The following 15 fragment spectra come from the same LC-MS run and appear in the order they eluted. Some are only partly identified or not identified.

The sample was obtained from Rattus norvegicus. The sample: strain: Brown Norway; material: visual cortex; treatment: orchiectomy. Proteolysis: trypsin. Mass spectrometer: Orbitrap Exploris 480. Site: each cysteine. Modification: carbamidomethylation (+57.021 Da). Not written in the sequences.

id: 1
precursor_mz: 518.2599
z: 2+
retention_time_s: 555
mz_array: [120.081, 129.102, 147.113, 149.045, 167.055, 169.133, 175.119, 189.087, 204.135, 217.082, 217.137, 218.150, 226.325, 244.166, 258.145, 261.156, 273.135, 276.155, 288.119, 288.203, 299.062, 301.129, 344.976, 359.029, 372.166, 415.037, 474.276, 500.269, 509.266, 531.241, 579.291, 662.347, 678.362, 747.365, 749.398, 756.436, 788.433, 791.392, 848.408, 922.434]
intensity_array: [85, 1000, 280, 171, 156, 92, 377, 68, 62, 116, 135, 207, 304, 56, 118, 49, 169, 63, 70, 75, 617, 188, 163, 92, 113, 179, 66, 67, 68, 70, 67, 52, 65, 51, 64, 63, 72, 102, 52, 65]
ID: IMEKADSNK
Confidence: 0.90
Modifications: none | Source protein: Synaptosomal-associated protein 25 (Snap25, P60881) | Protein positions: 181-189 | Taxon: Rattus norvegicus | Residues whose order the peaks leave open: K4-S7
Assignments:
y1-H2O+	129.10
y1+	147.11
a2+	217.14
y2+	261.16
y6+	662.35
y7+	791.39
y8+	922.43

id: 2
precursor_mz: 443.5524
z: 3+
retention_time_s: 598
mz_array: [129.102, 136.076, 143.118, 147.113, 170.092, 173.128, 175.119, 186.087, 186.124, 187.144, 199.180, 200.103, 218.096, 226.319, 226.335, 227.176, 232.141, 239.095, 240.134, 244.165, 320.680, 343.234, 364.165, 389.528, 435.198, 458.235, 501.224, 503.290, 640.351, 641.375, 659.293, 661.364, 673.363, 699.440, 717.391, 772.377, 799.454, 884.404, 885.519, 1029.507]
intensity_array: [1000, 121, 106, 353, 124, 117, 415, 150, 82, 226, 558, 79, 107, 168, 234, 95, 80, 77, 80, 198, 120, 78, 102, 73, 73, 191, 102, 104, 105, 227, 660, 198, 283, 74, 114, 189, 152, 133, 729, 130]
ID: AQPSDSAPEKGNK
Confidence: 0.60
Alternative assignments: none of these (confidence 0.40)
Assignments:
y1-H2O+	129.10
y1+	147.11
b2+	200.10
Likely interfering peptide: IISAHGCK (2+, m/z 443.23): b2+ 227.18, y3+ 364.17, y4+ 501.22, y6+ 659.29, y7+ 772.38

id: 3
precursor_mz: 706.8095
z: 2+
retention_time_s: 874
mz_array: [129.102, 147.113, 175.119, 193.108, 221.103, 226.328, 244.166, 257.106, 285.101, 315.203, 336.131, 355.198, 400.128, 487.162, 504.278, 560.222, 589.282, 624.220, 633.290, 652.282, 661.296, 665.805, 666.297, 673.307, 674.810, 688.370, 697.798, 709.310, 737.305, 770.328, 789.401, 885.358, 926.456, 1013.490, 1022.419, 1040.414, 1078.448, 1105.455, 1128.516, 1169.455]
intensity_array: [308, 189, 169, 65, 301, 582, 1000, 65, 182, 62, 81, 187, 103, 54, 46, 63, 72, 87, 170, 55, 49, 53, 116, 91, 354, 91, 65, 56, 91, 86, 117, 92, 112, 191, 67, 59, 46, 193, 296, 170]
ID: M(ox)HDSHLSSEEPK
Confidence: 0.99
Modifications: oxidation on M1 | Residues whose order the peaks leave open: S8-E9
Assignments:
y1-H2O+	129.10
y1+	147.11
b2-CH4SO+	221.10
y2+	244.17
a2+	257.11
b2+	285.10
b3-CH4SO+	336.13
y3-H2O+	355.20
b3+	400.13
b4+	487.16
b5-CH4SO+	560.22
y5+	589.28
b5+	624.22
y11++	633.29
b6-CH4SO+	673.31
precursor-CH4SO++	674.81
precursor-H2O++	697.80
a6+	709.31
b6+	737.31
y7+	789.40
y8+	926.46
y9+	1013.49
b9+	1040.41
b10-CH4SO+	1105.46
y10+	1128.52
b10+	1169.46

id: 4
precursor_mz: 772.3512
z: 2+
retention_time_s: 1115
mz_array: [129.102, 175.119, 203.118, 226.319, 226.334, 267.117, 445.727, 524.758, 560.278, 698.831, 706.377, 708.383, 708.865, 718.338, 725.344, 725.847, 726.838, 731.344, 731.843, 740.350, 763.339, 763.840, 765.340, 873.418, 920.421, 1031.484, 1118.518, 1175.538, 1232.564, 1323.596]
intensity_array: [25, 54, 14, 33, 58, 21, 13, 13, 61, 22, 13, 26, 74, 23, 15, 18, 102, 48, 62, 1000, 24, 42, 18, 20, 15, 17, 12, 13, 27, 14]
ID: M(ox)FGGSGTSSRPSSNR
Confidence: 0.90
Modifications: oxidation on M1 | Source protein: Vimentin (Vim, P31000) | Protein positions: 14-28 | Taxon: Rattus norvegicus | Residues whose order the peaks leave open: F2-S5, G6-T7, S8-R10, P11-N14
Assignments:
y1+	175.12
a2+	267.12
y8++	445.73
y10++	524.76
y5+	560.28
y14++	698.83
precursor-CH4SO++	740.35
precursor-H2O++	763.34
precursor-NH3++	763.84
y8-NH3+	873.42
b10-CH4SO+	920.42
y10-NH3+	1031.48
y11-NH3+	1118.52
y12-NH3+	1175.54
y13-NH3+	1232.56

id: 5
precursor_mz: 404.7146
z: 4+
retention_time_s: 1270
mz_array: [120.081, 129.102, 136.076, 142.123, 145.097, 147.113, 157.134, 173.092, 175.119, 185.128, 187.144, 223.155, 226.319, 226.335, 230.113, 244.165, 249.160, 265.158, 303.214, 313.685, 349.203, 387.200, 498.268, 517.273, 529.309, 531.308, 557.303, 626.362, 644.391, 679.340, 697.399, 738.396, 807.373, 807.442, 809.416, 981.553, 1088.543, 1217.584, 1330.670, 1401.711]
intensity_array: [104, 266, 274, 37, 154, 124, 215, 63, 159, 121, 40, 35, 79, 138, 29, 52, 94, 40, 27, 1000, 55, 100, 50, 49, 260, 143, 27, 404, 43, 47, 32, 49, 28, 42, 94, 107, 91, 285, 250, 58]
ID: LTALEERENEQKR
Confidence: 0.99
Modifications: none | Source protein: Spectrin beta chain, non-erythrocytic 2 (Sptbn2, Q9QWN8) | Protein positions: 2075-2087 | Taxon: Rattus norvegicus | Residues whose order the peaks leave open: L1-T2, E6-Q11
Assignments:
y1+	175.12
a2+	187.14
y2+	303.21
y8+	1088.54
y9+	1217.58
y10+	1330.67
y11+	1401.71

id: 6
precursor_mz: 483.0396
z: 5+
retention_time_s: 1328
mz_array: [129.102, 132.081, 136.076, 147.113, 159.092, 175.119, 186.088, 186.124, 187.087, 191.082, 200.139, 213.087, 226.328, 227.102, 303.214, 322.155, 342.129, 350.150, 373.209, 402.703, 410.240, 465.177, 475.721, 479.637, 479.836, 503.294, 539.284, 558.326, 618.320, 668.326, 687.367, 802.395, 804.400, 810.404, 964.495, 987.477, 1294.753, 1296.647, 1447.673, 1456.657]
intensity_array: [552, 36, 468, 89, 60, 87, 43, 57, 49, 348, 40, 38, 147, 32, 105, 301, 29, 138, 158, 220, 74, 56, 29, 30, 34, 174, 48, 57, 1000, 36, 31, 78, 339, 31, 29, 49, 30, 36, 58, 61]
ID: QGKLEEAAKPDEQGQDEGKPEK
Confidence: 0.90
Modifications: none | Source protein: Transcription elongation factor A like 3 (Tceal6, M0RBL8) | Protein positions: 45-66 | Taxon: Rattus norvegicus | Residues whose order the peaks leave open: Q1-G2, K3-K9, P10-E12, G14-Q15, G18-K19, P20-E21
Assignments:
y1-H2O+	129.10
y1+	147.11
b2+	186.09
y3+	373.21
b4-NH3+	410.24
precursor-NH3^5	479.64
precursor-NH3^5 M+1	479.84
b5-NH3+	539.28
y5+	558.33
b6-NH3+	668.33
y6+	687.37
y7+	802.40
precursor+++	804.40
b8-NH3+	810.40
y9+	987.48
b12+	1296.65
y13+	1456.66

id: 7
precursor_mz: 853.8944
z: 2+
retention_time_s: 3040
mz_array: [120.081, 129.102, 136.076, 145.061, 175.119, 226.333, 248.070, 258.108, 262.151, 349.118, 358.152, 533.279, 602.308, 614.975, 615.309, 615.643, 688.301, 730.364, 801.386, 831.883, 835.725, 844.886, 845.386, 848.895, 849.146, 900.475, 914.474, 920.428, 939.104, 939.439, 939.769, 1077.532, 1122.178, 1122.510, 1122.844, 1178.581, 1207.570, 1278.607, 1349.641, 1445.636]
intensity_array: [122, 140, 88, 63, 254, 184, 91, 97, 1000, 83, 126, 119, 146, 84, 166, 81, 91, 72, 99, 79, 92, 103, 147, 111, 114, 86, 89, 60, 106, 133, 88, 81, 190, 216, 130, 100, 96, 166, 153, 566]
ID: SCTYTYLLGDRDSR
Confidence: 0.90
Modifications: only the fixed ones | Source protein: Persulfide dioxygenase ETHE1, mitochondrial (Ethe1, A6J903) | Protein positions: 33-46 | Taxon: Rattus norvegicus | Residues whose order the peaks leave open: S1-C2, Y4-D10, R11-D12
Assignments:
Imm-Y	136.08
y1+	175.12
b2+	248.07
y2+	262.15
b3+	349.12
y4+	533.28
y6-NH3+	688.30
y12++	730.36
y7-NH3+	801.39
precursor-H2O++	844.89
precursor-NH3++	845.39
y8-NH3+	914.47
y9-NH3+	1077.53
y10-NH3+	1178.58
b12+	1445.64

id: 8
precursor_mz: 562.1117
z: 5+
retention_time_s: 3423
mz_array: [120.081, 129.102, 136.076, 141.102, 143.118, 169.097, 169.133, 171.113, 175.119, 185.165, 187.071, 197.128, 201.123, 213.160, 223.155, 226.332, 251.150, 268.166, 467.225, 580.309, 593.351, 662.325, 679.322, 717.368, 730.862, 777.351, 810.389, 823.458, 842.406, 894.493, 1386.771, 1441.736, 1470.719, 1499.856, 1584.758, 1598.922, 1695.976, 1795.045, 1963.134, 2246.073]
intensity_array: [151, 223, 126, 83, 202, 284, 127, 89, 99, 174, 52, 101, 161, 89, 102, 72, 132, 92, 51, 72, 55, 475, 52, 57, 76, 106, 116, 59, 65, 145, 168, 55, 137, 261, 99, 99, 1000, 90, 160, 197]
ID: GLLSSAEGEPAVPVLSNHRPPQPLKGR
Confidence: 0.90
Modifications: none | Source protein: Carbonic anhydrase 1 (Ca1, B0BNN3) | Protein positions: 229-255 | Taxon: Rattus norvegicus | Residues whose order the peaks leave open: G1-L2, L3-E9, P10-A11, S16-N17, H18-G26
Assignments:
a2+	143.12
b2+	171.11
y1+	175.12
int(PAV)	268.17
y10++	593.35
y12+	1386.77
y13+	1499.86
y14+	1598.92
y15+	1695.98
y16+	1795.05
y18+	1963.13

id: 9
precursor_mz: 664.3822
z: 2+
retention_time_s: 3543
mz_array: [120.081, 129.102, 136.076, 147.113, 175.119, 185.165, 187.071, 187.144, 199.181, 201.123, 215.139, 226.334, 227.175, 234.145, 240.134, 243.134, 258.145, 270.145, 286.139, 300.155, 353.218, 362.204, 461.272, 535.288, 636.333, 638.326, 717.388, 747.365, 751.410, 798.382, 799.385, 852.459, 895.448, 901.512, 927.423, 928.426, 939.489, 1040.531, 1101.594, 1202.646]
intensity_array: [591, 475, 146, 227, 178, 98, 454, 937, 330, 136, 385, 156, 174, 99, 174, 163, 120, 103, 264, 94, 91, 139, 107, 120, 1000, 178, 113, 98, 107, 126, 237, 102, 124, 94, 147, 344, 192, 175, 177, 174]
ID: LLAEALNQVTQK
Confidence: 0.90
Modifications: none | Source protein: Protein kinase C delta type (Prkcd, P09215) | Protein positions: 286-297 | Taxon: Rattus norvegicus | Residues whose order the peaks leave open: A3-E4, A5-L6, N7-Q11
Assignments:
y1-H2O+	129.10
y1+	147.11
a2+	199.18
b2+	227.18
y2-NH3+	258.15
y6+	717.39
y8+	901.51
y10+	1101.59
Likely interfering peptide: SSLTSTIFTTGGR (2+, m/z 664.35): y1+ 175.12, y6+ 638.33, y7+ 751.41, y8+ 852.46, y9+ 939.49, y10+ 1040.53

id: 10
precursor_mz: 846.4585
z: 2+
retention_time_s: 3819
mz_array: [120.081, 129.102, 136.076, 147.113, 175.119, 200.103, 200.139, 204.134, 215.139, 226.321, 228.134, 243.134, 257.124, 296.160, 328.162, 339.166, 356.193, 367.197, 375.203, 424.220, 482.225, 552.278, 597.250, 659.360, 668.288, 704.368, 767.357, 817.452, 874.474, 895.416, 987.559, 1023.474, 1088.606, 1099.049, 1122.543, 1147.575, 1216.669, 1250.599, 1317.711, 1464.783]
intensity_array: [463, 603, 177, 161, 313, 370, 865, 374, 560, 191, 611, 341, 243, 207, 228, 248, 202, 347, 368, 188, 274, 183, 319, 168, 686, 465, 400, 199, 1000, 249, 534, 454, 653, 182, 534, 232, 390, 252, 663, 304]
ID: NLFTQTLGLGSQKER
Confidence: 0.99
Modifications: none | Source protein: NAD-dependent protein deacetylase sirtuin-2 (Sirt2, Q5RJQ4) | Protein positions: 6-20 | Taxon: Rattus norvegicus | Residues whose order the peaks leave open: N1-L2, G10-E14
Assignments:
Imm-F	120.08
y1+	175.12
a2+	200.14
int(TL)	215.14
b2+	228.13
b3+	375.20
y12++	659.36
y6+	704.37
y7+	817.45
y8+	874.47
y9+	987.56
y10+	1088.61
y11+	1216.67
y12+	1317.71
y13+	1464.78
Likely interfering peptide: ELAQQVQQVADDYGK (2+, m/z 846.42): y1+ 147.11, y2+ 204.13, b2+ 243.13, y3+ 367.20, y4+ 482.23, y5+ 597.25, y6+ 668.29, y7+ 767.36, y8+ 895.42, y9+ 1023.47, y10+ 1122.54, y11+ 1250.60

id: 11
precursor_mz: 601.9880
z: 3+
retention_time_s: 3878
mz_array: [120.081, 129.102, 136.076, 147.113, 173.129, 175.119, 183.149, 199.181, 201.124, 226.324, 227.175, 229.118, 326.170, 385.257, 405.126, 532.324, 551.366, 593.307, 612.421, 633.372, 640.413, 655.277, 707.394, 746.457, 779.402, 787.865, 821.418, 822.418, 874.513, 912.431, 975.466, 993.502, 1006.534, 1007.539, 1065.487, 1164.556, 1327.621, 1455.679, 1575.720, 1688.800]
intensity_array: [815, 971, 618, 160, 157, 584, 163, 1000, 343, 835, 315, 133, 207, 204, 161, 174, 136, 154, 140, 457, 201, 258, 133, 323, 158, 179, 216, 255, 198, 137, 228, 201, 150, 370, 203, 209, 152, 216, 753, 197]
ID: DNRPGDKFQLTFPLR
Confidence: 0.99
Modifications: none | Source protein: Neuronal pentraxin-1 (Nptx1, P47971) | Protein positions: 221-235 | Taxon: Rattus norvegicus | Residues whose order the peaks leave open: D1-D6, K7-F8, P13-L14
Assignments:
Imm-F	120.08
y1+	175.12
y3+	385.26
y4+	532.32
y5+	633.37
b6+	655.28
y6+	746.46
y7+	874.51
b8-H2O+	912.43

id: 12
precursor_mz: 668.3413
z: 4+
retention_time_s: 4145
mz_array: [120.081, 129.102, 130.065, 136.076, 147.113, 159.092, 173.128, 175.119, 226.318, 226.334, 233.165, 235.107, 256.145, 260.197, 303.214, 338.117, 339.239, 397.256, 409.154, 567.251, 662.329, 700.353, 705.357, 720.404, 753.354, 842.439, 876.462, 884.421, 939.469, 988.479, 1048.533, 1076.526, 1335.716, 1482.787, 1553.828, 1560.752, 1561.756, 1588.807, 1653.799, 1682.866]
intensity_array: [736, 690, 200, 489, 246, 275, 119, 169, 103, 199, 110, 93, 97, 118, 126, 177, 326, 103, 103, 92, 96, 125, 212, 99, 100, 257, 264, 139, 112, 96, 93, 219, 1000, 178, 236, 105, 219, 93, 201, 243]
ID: KFDLNSPWEAFPAYRQPPEHLK
Confidence: 0.90
Modifications: none | Source protein: NADH dehydrogenase [ubiquinone] iron-sulfur protein 3, mitochondrial (Ndufs3, D3ZG43) | Protein positions: 313-334 | Taxon: Rattus norvegicus | Residues whose order the peaks leave open: K1-S6, P7-W8, P12-Q16, P17-E19
Assignments:
Imm-F	120.08
y1-H2O+	129.10
Imm-Y	136.08
y1+	147.11
Imm-W	159.09
int(AY)	235.11
y2+	260.20
y3+	397.26
b6+	705.36
y6+	720.40
y11+	1335.72
y12+	1482.79
y13+	1553.83
y14+	1682.87

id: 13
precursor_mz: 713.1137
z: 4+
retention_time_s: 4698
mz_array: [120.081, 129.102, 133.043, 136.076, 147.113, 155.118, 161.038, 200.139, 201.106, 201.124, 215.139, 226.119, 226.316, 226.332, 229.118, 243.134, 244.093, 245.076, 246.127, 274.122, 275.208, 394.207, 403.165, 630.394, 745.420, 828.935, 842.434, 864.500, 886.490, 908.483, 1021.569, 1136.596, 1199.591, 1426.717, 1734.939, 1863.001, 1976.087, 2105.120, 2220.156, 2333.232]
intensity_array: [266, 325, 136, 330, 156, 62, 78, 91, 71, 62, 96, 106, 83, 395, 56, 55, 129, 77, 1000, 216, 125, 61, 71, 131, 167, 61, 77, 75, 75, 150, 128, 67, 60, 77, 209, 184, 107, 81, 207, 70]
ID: CIENLDELQSLRELDLYDNQIKK
Confidence: 0.99
Modifications: only the fixed ones | Residues whose order the peaks leave open: C1-I2, S10-L14, N19-I21
Assignments:
y1-H2O+	129.10
a1+	133.04
Imm-Y	136.08
y1+	147.11
int(SL)	201.12
int(IE-CO)	215.14
int(LD)	229.12
int(IE)	243.13
int(EN)	244.09
int(DE)	245.08
a2+	246.13
b2+	274.12
y2+	275.21
b3+	403.17
y5+	630.39
y6+	745.42
y7+	908.48
y8+	1021.57
y9+	1136.60
y14+	1734.94
y15+	1863.00
y16+	1976.09
y17+	2105.12
y18+	2220.16
y19+	2333.23

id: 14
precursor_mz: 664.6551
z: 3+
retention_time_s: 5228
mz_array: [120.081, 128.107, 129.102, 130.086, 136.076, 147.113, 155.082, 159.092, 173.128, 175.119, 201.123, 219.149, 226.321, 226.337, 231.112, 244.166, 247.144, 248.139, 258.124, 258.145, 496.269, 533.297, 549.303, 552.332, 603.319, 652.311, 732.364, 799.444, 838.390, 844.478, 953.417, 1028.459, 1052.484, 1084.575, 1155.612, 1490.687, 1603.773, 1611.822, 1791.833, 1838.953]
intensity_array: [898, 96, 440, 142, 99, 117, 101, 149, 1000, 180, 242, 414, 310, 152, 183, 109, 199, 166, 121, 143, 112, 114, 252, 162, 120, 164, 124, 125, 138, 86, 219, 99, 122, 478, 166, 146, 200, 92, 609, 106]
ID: TVGMLSNMISFYDMARR
Confidence: 0.90
Modifications: none | Source protein: V-type proton ATPase catalytic subunit A (Atp6v1a, A0A1W2Q641) | Protein positions: 583-599 | Taxon: Rattus norvegicus | Residues whose order the peaks leave open: T1-V2, S6-D13, M14-R16
Assignments:
Imm-F	120.08
Imm-Y	136.08
a2+	173.13
y1+	175.12
b2+	201.12
b3+	258.15
y4+	533.30
y8-NH3+	1028.46
y12+	1490.69
y13+	1603.77
y15+	1791.83

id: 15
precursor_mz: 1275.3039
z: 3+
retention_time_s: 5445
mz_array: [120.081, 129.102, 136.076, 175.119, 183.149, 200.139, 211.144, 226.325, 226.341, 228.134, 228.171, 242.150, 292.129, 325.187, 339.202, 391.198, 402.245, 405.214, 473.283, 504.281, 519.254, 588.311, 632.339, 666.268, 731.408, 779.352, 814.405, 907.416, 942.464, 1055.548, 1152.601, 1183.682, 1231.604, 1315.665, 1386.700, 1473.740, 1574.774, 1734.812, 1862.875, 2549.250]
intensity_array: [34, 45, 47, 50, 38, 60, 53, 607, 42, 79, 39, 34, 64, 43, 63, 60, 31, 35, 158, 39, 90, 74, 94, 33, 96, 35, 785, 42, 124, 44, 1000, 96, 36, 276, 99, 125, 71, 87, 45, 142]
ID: QVYQIVKPLNPNFCFLQCTSAYPLQPEDANLR
Confidence: 0.99
Modifications: only the fixed ones | Residues whose order the peaks leave open: Q1-V2, K7-N10, P11-L16, P26-E27, N30-L31
Assignments:
Imm-F	120.08
Imm-Y	136.08
y1+	175.12
int(PL-CO)	183.15
a2+	200.14
int(PL)	211.14
b2+	228.13
int(VK)	228.17
int(QI)	242.15
int(YQ)	292.13
int(PLN)	325.19
int(PLQ)	339.20
b3+	391.20
y3+	402.25
int(YQI)	405.21
y4+	473.28
int(VYQI)	504.28
b4+	519.25
y5+	588.31
b5+	632.34
int(PNFCF)	666.27
b6+	731.41
int(PNFCFL)	779.35
y7+	814.41
y8+	942.46
y9+	1055.55
y10+	1152.60
b10+	1183.68
y11+	1315.67
y12+	1386.70
y13+	1473.74
y14+	1574.77
y15+	1734.81
y16+	1862.88